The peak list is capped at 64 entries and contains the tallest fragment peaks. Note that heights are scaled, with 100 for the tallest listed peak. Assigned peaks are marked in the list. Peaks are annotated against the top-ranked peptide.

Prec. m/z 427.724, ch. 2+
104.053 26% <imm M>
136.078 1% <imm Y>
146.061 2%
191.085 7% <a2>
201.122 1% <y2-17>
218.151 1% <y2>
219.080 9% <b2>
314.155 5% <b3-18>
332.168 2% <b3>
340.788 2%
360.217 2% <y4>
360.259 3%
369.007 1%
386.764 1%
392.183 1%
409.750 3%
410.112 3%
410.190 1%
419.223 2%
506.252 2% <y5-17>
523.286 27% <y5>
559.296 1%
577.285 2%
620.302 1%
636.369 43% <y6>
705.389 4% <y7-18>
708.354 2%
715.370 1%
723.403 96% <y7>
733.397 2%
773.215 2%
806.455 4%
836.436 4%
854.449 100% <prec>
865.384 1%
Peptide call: MSLYAAAK, firm
Mods: none
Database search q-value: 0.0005
Neutral mass: 853.433 Da
Residues the ladder does not order: A7-K8

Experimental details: Derived from Gossypium hirsutum. Sample conditions: material: cottonseed meal protein isolate; treatment: gossypol removal (phosphoric acid in ethanol). Proteolysis: trypsin. The instrument in this experiment was TripleTOF 6600.